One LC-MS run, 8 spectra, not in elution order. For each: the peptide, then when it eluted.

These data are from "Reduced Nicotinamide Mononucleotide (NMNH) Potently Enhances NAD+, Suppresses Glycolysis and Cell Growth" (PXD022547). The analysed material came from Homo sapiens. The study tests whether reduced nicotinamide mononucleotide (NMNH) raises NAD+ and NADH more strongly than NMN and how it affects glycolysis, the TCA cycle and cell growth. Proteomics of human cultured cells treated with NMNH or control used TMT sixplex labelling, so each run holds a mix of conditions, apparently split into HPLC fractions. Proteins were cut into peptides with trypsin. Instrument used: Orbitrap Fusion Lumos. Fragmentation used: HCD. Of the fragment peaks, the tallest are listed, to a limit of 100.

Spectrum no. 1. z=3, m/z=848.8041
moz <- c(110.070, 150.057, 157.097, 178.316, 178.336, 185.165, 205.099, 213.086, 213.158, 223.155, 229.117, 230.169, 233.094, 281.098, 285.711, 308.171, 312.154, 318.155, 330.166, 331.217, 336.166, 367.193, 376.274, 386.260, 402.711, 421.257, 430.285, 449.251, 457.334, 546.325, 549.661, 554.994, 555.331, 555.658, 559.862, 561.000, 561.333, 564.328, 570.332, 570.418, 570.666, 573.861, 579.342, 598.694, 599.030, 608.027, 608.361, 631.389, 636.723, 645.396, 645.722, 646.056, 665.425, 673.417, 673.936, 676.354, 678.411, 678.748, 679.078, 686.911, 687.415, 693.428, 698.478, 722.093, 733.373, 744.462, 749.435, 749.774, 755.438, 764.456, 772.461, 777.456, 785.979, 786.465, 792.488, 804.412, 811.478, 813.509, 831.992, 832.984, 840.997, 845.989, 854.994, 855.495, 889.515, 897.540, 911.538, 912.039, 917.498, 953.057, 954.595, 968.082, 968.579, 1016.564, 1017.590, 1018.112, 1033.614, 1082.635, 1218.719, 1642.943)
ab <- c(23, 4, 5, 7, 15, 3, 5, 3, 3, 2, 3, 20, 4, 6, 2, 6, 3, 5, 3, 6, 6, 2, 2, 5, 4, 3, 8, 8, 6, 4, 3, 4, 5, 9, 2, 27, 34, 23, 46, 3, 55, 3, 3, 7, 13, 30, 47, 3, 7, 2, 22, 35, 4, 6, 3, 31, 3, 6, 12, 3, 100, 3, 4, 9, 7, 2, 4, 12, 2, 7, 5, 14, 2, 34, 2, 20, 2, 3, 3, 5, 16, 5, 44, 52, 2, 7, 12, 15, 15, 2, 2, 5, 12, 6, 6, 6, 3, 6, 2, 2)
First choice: [TMT6plex]-TVMN[Deamidated]GALVK[TMT6plex]PTHIIVETMM
P(correct): 0.99
Close rivals: none close
Marked peaks:
imm. H 110.070
y1 150.057
cleaved tag 230.169
y2 281.098
internal-VET-18 312.154
internal-PTH-18 318.155
internal-VET 330.166
b1 331.217
internal-PTH 336.166
b2 430.285
internal-PTHI 449.251
b3 561.333
internal-LVK[TMT6plex] 570.418
b4 676.354
b9-18(2+) 678.411
b9(2+) 687.415
internal-K[TMT6plex]PTH 693.428
b5 733.373
b11-18(2+) 777.456
b11(2+) 786.465
b6 804.412
b12-18(2+) 845.989
b12(2+) 854.994
b12(2+) 13C 855.495
b13(2+) 911.538
b13(2+) 13C 912.039
b7 917.498
b14(2+) 968.082
b8 1016.564
tR = 86.3 min

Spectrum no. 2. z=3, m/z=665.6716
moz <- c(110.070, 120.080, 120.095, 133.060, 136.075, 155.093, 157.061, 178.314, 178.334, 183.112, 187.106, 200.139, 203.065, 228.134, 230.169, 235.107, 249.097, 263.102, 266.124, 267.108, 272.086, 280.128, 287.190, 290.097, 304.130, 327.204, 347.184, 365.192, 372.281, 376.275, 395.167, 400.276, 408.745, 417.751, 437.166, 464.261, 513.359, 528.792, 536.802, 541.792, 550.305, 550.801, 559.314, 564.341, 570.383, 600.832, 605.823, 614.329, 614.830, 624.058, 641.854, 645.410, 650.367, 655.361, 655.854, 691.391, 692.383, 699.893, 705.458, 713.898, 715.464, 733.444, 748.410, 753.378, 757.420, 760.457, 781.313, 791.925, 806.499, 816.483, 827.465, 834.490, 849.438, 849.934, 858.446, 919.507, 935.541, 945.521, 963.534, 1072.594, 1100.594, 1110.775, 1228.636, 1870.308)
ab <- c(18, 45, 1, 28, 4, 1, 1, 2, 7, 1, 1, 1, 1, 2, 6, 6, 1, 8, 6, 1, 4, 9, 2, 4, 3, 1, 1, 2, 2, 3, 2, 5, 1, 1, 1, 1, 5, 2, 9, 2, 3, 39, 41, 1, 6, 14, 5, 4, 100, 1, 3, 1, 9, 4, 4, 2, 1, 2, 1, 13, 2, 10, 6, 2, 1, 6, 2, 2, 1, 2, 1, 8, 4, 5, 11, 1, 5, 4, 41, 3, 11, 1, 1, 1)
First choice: [TMT6plex]-GILGYTEHQVVSSDFN
P(correct): 0.99
Close rivals: none close
Marked peaks:
imm. H 110.070
imm. F 120.080
y1 133.060
imm. Y 136.075
internal-VS 187.106
internal-QV-28 200.139
internal-SD 203.065
internal-QV 228.134
cleaved tag 230.169
internal-EH-18 249.097
y2-17 263.102
internal-HQ 266.124
internal-EH 267.108
internal-SSD-18 272.086
y2 280.128
b1 287.190
internal-SSD 290.097
internal-QVV 327.204
internal-HQV 365.192
a2 372.281
internal-EHQ 395.167
b2 400.276
internal-SSDF 437.166
internal-HQVV 464.261
b3 513.359
b8-18(2+) 541.792
b8(2+) 550.801
b4 570.383
b9-18(2+) 605.823
b9(2+) 614.830
b10-18(2+) 655.361
b10-17(2+) 655.854
b11(2+) 713.898
b5 733.444
b12-18(2+) 748.410
b12(2+) 757.420
b13-18(2+) 791.925
a6 806.499
b6-18 816.483
b6 834.490
b14-18(2+) 849.438
b14-17(2+) 849.934
b14(2+) 858.446
a7 935.541
b7-18 945.521
b7 963.534
a8 1072.594
b8 1100.594
tR = 68.2 min

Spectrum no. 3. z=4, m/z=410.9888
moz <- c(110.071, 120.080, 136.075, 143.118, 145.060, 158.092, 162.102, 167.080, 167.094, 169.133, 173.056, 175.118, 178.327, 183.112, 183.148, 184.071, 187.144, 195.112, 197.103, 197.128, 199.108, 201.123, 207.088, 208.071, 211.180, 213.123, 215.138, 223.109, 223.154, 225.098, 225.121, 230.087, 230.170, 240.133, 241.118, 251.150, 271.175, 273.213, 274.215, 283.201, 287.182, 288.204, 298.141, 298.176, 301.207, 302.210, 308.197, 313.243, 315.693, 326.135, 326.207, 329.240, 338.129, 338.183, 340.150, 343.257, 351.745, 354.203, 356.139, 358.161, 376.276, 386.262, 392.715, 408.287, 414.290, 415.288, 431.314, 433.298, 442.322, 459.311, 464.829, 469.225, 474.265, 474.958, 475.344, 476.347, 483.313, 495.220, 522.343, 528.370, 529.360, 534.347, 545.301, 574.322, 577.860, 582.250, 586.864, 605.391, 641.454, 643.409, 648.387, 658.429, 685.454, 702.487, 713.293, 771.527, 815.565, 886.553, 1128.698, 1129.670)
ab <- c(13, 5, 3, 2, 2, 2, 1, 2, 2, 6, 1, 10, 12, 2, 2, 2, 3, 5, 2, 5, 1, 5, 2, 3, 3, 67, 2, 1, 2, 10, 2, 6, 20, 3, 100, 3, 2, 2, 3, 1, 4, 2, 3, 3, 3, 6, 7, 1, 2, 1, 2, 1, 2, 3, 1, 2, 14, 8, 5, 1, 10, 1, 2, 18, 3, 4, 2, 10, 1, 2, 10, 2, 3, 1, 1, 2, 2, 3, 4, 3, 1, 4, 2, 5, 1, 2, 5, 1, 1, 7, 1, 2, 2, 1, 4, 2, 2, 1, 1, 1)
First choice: MSHLEDILGK[TMT6plex]LR
P(correct): 0.99
Close rivals: none close
Marked peaks:
imm. H 110.071
y1-17 158.092
y1 175.118
cleaved tag 230.170
y2-17 271.175
y2 288.204
b3-18 338.129
internal-SHL 338.183
internal-LED-18 340.150
y4(2+) 351.745
b3 356.139
internal-LED 358.161
y5(2+) 408.287
y6(2+) 464.829
b4 469.225
y10(3+) 474.958
internal-HLED 495.220
y7(2+) 522.343
internal-LGK[TMT6plex] 528.370
y8-18(2+) 577.860
y8(2+) 586.864
internal-ILGK[TMT6plex] 641.454
y9(2+) 643.409
y4-17 685.454
y4 702.487
b6 713.293
y5 815.565
tR = 57.5 min

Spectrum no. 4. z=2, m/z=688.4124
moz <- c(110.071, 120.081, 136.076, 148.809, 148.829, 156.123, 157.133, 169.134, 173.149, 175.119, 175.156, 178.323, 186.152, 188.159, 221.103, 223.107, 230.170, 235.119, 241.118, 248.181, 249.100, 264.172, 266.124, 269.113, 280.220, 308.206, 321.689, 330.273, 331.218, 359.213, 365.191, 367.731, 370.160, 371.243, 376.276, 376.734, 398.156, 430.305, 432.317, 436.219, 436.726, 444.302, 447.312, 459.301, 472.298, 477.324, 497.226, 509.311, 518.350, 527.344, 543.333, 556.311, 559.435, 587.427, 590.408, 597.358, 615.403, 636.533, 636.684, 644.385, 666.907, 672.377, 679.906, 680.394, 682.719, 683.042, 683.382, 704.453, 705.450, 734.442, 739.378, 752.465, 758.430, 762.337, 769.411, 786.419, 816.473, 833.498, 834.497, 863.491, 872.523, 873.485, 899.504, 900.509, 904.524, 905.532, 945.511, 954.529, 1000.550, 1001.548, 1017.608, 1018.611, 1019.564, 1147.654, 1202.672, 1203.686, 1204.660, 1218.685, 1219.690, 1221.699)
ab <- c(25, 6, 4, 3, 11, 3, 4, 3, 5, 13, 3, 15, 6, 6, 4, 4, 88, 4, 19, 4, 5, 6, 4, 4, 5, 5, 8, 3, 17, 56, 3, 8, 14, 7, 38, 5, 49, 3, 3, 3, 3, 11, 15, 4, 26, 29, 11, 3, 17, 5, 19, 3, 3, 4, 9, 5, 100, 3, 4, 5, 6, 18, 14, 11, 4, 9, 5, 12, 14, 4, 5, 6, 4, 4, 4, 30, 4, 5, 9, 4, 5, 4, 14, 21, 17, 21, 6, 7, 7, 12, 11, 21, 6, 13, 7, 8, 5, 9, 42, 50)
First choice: [TMT6plex]-EIAENITK[TMT6plex]
P(correct): 0.99
Close rivals: none close
Marked peaks:
cleaved tag 230.170
a1 331.218
b1 359.213
y1 376.276
a2 444.302
b2 472.298
y2 477.324
y7(2+) 509.311
b3 543.333
y3 590.408
a4 644.385
b4 672.377
prec-17(2+) 679.906
y4 704.453
a5 758.430
b5 786.419
y5-17 816.473
y5 833.498
b6 899.504
y6 904.524
b7 1000.550
y7 1017.608
tR = 42.3 min

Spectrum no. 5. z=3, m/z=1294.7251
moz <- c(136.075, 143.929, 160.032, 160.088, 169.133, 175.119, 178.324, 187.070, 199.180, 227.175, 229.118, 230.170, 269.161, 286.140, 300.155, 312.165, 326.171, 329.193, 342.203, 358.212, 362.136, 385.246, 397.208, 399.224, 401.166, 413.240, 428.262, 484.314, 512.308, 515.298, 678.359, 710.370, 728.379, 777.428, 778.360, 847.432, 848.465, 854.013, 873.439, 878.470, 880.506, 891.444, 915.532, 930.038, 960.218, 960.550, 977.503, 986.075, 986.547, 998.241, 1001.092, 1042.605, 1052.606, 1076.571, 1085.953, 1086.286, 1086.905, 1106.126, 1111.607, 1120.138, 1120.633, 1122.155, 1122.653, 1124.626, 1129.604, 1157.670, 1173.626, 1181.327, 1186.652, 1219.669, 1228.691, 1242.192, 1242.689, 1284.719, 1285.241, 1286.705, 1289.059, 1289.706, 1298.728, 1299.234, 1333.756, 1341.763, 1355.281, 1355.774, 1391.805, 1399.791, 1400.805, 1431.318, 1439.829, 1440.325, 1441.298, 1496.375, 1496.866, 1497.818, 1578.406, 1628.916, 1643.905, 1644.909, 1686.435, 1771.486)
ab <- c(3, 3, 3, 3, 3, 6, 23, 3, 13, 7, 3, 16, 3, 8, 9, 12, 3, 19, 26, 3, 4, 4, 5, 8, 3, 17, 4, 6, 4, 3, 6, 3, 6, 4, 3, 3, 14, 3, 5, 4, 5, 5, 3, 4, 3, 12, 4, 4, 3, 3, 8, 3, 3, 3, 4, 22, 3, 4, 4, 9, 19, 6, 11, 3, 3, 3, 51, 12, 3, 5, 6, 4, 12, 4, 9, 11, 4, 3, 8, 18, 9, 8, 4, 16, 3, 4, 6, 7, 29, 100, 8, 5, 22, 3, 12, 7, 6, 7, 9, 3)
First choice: LLDAVDTYIPVPARDLEK[TMT6plex]PFLLPVEAVYSVPGR
P(correct): 0.99
Close rivals: none close
Marked peaks:
imm. Y 136.075
y1 175.119
internal-DA 187.070
a2 199.180
b2 227.175
internal-LD 229.118
cleaved tag 230.170
internal-DAV 286.140
internal-LDA 300.155
y3-17 312.165
internal-PVE 326.171
y3 329.193
b3 342.203
internal-PFL 358.212
a4 385.246
internal-PVEA 397.208
internal-LDAV 399.224
internal-DAVD 401.166
b4 413.240
y4 428.262
a5 484.314
b5 512.308
y5 515.298
y6 678.359
b7-18 710.370
b7 728.379
y7 777.428
y8 848.465
b8-18 873.439
b8 891.444
y9 977.503
y16(2+) 1001.092
y10 1076.571
b18-17(2+) 1111.607
b18(2+) 1120.138
b18(2+) 13C 1120.633
y18(2+) 1122.155
y18(2+) 13C 1122.653
y11 1173.626
b20(2+) 1242.192
b20(2+) 13C 1242.689
y21-17(2+) 1284.719
y12 1286.705
prec-17(3+) 1289.059
b21(2+) 1298.728
b21(2+) 13C 1299.234
y22(2+) 1341.763
b22(2+) 1355.281
y13 1399.791
y13 13C 1400.805
y24-17(2+) 1431.318
y24(2+) 1439.829
y25(2+) 1496.375
y15 1643.905
y15 13C 1644.909
tR = 104.0 min

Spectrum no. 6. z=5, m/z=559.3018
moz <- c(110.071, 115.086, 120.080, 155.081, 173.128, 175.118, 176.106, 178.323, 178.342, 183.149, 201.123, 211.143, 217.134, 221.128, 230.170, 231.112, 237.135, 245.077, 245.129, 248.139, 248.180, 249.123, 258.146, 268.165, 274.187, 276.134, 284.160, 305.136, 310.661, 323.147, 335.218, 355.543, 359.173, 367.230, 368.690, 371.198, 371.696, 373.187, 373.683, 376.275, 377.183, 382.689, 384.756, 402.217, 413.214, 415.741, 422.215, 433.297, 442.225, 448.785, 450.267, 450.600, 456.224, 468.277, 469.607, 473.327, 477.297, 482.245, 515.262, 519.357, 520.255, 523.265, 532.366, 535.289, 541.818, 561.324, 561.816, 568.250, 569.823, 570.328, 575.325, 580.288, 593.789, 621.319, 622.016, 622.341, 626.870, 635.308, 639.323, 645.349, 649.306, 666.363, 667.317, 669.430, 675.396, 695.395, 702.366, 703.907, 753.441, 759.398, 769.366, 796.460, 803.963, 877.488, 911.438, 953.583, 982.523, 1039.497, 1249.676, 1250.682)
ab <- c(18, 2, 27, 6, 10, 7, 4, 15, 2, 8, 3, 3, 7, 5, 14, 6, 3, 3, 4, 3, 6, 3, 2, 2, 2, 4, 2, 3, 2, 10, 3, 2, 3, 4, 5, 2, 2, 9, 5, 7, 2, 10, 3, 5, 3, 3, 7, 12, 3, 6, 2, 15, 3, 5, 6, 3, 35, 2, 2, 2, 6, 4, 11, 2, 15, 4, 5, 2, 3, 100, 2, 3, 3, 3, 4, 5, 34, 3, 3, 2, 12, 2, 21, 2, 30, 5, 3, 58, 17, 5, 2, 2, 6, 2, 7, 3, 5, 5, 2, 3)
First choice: GQHVTGSPFQFTVGPLGEGGAHK[TMT6plex]VR
P(correct): 0.99
Close rivals: none close
Marked peaks:
imm. H 110.071
imm. F 120.080
internal-GP 155.081
internal-VT-28 173.128
y1 175.118
internal-PL-28 183.149
internal-VT 201.123
internal-PL 211.143
internal-PF-28 217.134
internal-FT-28 221.128
cleaved tag 230.170
internal-FT-18 231.112
internal-HV 237.135
internal-PF 245.129
internal-FQ-28 248.139
internal-FT 249.123
internal-VTG 258.146
internal-GPL 268.165
y2 274.187
internal-FQ 276.134
b3-18 305.136
b3 323.147
internal-QFT-18 359.173
internal-PFQ 373.187
b8-18(2+) 373.683
internal-QFT 377.183
b8(2+) 382.689
y4(2+) 384.756
b4 422.215
y6(2+) 448.785
y11(3+) 450.600
b9(2+) 456.224
y12(3+) 469.607
y7(2+) 477.297
b10(2+) 520.255
b5 523.265
y8(2+) 541.818
y9-18(2+) 561.324
y9-17(2+) 561.816
y9(2+) 570.328
b6 580.288
b11(2+) 593.789
y10(2+) 626.870
b12-18(2+) 635.308
a7 639.323
b7-18 649.306
b7 667.317
y11(2+) 675.396
y12-17(2+) 695.395
y12(2+) 703.907
y13(2+) 753.441
y14(2+) 803.963
b9 911.438
y7 953.583
b10 1039.497
tR = 46.0 min

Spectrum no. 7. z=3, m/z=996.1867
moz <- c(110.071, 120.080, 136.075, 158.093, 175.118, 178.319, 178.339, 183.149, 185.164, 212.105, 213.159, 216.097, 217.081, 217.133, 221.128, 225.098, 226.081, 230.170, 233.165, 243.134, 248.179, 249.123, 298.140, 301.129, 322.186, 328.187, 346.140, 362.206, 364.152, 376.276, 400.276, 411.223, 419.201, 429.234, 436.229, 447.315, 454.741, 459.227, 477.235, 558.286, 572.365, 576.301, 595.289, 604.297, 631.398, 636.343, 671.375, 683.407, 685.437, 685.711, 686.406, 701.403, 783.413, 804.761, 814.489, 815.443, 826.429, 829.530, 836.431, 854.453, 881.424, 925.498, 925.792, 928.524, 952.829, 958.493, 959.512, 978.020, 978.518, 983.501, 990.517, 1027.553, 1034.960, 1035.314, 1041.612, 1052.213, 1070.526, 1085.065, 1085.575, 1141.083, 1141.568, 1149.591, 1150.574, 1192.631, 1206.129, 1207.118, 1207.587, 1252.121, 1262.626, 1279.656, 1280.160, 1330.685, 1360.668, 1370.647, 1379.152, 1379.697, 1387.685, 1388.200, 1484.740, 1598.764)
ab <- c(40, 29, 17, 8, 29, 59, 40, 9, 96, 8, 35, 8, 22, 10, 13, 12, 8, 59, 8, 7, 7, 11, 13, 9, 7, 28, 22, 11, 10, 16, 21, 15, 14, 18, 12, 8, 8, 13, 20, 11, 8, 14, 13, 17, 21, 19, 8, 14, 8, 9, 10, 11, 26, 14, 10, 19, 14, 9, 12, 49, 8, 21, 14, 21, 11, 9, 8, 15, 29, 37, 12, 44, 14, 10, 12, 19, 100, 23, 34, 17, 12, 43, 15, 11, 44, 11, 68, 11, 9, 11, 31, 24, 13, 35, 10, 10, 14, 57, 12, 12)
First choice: LVDTFLEDVK[TMT6plex]NLYHSEAFSINFR
P(correct): 0.99
Close rivals: none close
Marked peaks:
imm. H 110.071
imm. F 120.080
imm. Y 136.075
y1-17 158.093
y1 175.118
a2 185.164
b2 213.159
internal-DT 217.081
internal-TF-28 221.128
internal-HS 225.098
cleaved tag 230.170
internal-LE 243.134
internal-TF 249.123
internal-YH 301.129
y2 322.186
b3 328.187
internal-DTF-18 346.140
internal-TFL 362.206
internal-DTF 364.152
b4-18 411.223
y3-17 419.201
b4 429.234
y3 436.229
internal-DTFL 477.235
b5-18 558.286
b5 576.301
y10-18(2+) 595.289
y10(2+) 604.297
y5 636.343
b6-18 671.375
internal-DVK[TMT6plex]N 686.406
internal-EDVK[TMT6plex] 701.403
y6 783.413
y7-18 836.431
y7 854.453
y22(3+) 958.493
y14(2+) 978.020
y14(2+) 13C 978.518
y8 983.501
prec-17(3+) 990.517
y15(2+) 1027.553
y9 1070.526
y16(2+) 1085.065
y16(2+) 13C 1085.575
y17-17(2+) 1141.083
y17(2+) 1149.591
y18(2+) 1206.129
y10 1207.587
y19(2+) 1279.656
y19(2+) 13C 1280.160
y11 1370.647
y21(2+) 1387.685
tR = 97.8 min

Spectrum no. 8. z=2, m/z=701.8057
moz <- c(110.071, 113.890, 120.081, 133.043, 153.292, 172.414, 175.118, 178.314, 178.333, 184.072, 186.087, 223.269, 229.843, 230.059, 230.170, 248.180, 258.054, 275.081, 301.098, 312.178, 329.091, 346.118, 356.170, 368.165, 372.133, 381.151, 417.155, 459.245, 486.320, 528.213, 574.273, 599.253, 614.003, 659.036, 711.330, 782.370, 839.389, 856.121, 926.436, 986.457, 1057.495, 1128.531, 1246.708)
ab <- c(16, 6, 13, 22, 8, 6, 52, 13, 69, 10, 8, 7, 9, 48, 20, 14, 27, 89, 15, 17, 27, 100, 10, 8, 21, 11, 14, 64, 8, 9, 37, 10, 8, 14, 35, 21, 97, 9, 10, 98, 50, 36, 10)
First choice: C[Carbamidomethyl]NAAFGAHDFHR
P(correct): 0.99
Close rivals: none close
Marked peaks:
imm. H 110.071
imm. F 120.081
a1 133.043
y1 175.118
internal-NA 186.087
b2-17 258.054
b2 275.081
y2 312.178
b3-17 329.091
b3 346.118
internal-GAHD 381.151
b4 417.155
y3 459.245
y4 574.273
y5 711.330
y6 782.370
y7 839.389
y8 986.457
y9 1057.495
y10 1128.531
tR = 20.5 min